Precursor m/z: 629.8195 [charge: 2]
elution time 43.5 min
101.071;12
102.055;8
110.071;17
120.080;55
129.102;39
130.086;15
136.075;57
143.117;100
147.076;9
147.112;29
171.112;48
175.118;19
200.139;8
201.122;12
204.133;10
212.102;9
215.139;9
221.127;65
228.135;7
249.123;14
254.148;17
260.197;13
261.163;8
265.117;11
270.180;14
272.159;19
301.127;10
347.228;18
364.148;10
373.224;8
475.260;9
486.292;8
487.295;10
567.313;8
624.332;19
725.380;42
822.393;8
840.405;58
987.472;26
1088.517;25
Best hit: GITFDTGGYSLK (99%)
Theoretical neutral mass: 1257.6241 Da
Mass error: +0.3 ppm
Matched intensity: 80%
Backbone bonds with an ion: 9 of 11
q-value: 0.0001
Measured neutral mass: 1257.624 Da
Fragment ions:
| m/z | ion |
|---|---|
| 147.112 | y1+ |
| 260.197 | y2+ |
| 347.228 | y3+ |
| 567.313 | y5+ |
| 624.332 | y6+ |
| 725.380 | y7+ |
| 840.405 | y8+ |
| 987.472 | y9+ |
| 1088.517 | y10+ |
| 171.112 | b2+ |
| 272.159 | b3+ |
| 129.102 | y1-H2O+ |
| 130.086 | y1-NH3+ |
| 822.393 | y8-H2O+ |
| 254.148 | b3-H2O+ |
| 143.117 | a2+ |
| 201.122 | internal-SL |
| 215.139 | internal-IT |
| 221.127 | internal-TF-CO |
| 249.123 | internal-TF |
| 364.148 | internal-TFD |
| 120.080 | imm F |
| 136.075 | imm Y |

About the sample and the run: The digestion used trypsin. Data were collected on Q Exactive HF.